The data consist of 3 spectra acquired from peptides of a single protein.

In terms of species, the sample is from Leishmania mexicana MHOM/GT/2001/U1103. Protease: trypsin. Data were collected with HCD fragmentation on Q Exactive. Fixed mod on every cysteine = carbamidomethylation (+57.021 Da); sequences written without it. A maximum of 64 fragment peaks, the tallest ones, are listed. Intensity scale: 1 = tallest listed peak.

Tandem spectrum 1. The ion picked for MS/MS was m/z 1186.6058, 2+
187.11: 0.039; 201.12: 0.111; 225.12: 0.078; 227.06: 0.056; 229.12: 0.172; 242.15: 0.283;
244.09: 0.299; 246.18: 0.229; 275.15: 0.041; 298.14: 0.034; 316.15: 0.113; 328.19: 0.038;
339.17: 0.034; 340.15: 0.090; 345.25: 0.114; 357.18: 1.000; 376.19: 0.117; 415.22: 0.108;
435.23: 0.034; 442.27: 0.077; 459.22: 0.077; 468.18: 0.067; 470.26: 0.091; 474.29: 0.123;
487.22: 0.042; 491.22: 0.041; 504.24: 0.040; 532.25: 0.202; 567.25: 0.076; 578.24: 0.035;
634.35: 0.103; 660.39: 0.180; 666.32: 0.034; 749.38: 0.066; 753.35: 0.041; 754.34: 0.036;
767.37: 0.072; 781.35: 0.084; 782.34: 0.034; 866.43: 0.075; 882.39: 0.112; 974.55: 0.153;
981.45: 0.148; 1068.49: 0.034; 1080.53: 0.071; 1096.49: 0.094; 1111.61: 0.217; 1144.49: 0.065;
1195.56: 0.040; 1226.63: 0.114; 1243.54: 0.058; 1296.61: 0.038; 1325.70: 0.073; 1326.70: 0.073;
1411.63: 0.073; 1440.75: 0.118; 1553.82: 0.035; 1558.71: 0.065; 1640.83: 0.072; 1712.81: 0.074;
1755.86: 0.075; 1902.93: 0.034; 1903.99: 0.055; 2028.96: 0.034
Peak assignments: 246.18 [y2], 345.25 [y3], 474.29 [y4], 660.39 [y6], 974.55 [y10], 1111.61 [y11], 1226.63 [y12], 1325.70 [y13], 1440.75 [y14], 1553.82 [y15], 1640.83 [y16], 1755.86 [y17], 1902.93 [y18], 242.15 [b2], 357.18 [b3], 470.26 [b4], 1712.81 [b16], 225.12 [b2-NH3], 339.17 [b3-H2O], 340.15 [b3-NH3], 442.27 [a4], 187.11 [int. VS], 201.12 [int. SL], 229.12 [int. DL], 244.09 [int. QD], 298.14 [int. DSL-H2O], 316.15 [int. DSL], 328.19 [int. LDV], 376.19 [int. DLF], 415.22 [int. SLDV], 491.22 [int. DLFD], 504.24 [int. QDLF], 1326.70 [y13+i]
Peptide candidates:
1. IQDLFDSLDVDHSGAVSVEVVK [0.99]

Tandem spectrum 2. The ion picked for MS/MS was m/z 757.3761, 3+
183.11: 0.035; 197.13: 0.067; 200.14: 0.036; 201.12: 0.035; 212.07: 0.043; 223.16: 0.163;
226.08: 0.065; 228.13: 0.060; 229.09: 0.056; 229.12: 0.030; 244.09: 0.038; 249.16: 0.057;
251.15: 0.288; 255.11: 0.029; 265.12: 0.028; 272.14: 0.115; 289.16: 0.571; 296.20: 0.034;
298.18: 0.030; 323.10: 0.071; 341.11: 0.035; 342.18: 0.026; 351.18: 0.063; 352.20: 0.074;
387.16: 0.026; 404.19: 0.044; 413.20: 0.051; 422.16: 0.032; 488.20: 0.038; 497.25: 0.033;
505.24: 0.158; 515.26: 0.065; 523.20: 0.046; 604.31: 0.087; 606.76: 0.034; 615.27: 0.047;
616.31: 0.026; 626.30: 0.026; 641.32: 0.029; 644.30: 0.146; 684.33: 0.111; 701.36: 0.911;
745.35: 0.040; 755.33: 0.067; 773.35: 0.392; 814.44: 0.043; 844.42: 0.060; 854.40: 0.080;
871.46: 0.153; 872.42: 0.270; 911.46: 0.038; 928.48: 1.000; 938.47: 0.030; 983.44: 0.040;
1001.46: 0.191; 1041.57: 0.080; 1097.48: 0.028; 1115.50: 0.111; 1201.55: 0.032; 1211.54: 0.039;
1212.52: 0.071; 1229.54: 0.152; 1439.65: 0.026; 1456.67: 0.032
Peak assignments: 289.16 [y2], 404.19 [y3], 505.24 [y4], 604.31 [y5], 701.36 [y6], 351.18 [y6²⁺], 814.44 [y7], 871.46 [y8], 928.48 [y9], 1041.57 [y10], 251.15 [b2], 352.20 [b3], 515.26 [b4], 644.30 [b5], 773.35 [b6], 872.42 [b7], 1001.46 [b8], 1115.50 [b9], 1229.54 [b10], 615.27 [b10²⁺], 1456.67 [b13], 272.14 [y2-NH3], 387.16 [y3-NH3], 488.20 [y4-NH3], 684.33 [y6-NH3], 342.18 [y6-H2O²⁺], 911.46 [y9-NH3], 497.25 [b4-H2O], 626.30 [b5-H2O], 755.33 [b6-H2O], 854.40 [b7-H2O], 983.44 [b8-H2O], 1097.48 [b9-H2O], 1211.54 [b10-H2O], 1212.52 [b10-NH3], 606.76 [b10-NH3²⁺], 1439.65 [b13-NH3], 223.16 [a2], 616.31 [a5], 745.35 [a6], 844.42 [a7], 1201.55 [a10], 183.11 [int. VT-H2O], 197.13 [int. PV], 200.14 [int. NI-CO], 201.12 [int. VT], 226.08 [int. EN-H2O], 228.13 [int. NI], 229.09 [int. NN], 229.12 [int. EV], 244.09 [int. EN], 265.12 [int. TY], 298.18 [int. PVT], 413.20 [int. PVTD], 422.16 [int. YEE], 523.20 [int. TYEE]
Peptide candidates:
1. HLTYEEVENNIGGLPVTDNR [0.99]

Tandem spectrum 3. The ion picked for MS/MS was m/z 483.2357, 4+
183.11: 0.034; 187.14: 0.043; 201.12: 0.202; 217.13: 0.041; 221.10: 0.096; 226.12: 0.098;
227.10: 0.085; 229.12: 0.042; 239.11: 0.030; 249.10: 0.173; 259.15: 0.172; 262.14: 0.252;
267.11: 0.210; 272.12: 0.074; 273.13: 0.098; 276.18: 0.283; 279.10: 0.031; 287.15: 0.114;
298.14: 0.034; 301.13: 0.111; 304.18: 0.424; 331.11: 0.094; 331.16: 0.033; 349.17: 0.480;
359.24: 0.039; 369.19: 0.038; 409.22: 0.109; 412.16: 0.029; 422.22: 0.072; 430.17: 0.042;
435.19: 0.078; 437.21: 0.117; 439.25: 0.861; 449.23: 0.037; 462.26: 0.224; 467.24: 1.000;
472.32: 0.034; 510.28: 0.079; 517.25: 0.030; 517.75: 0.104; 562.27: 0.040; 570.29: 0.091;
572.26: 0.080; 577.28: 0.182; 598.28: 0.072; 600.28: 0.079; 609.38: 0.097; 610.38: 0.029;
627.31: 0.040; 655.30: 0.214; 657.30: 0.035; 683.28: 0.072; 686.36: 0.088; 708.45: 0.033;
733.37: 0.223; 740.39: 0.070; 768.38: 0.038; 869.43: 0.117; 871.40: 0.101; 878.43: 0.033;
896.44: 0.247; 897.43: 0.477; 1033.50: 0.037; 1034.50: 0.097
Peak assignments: 262.14 [y2], 349.17 [y3], 462.26 [y4], 577.28 [y5], 733.37 [y7], 896.44 [y8], 1033.50 [y9], 517.25 [y9²⁺], 304.18 [b2], 467.24 [b3], 598.28 [b4], 655.30 [b5], 768.38 [b6], 897.43 [b7], 1034.50 [b8], 517.75 [b8²⁺], 331.16 [y3-H2O], 878.43 [y8-H2O], 287.15 [b2-NH3], 449.23 [b3-H2O], 276.18 [a2], 439.25 [a3], 570.29 [a4], 627.31 [a5], 740.39 [a6], 869.43 [a7], 183.11 [int. LS-H2O], 201.12 [int. LS], 229.12 [int. DL], 239.11 [int. EH-CO], 249.10 [int. EH-H2O], 267.11 [int. EH], 272.12 [int. GVD], 273.13 [int. HY-CO], 301.13 [int. HY], 412.16 [int. EHY-H2O], 430.17 [int. EHY], 435.19 [int. YGVD], 437.21 [int. GLEH]
Peptide candidates:
1. RFYMGLEHYGVDLSDK [0.99]

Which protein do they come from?
EF-hand domain-containing protein (LMXM_36_3620, E9ATE1).

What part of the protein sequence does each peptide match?
HLTYEEVENNIGGLPVTDNR (14-33), IQDLFDSLDVDHSGAVSVEVVK (34-55), RFYMGLEHYGVDLSDK (56-71).

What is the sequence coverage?
58 of 103 amino acid residues (56%).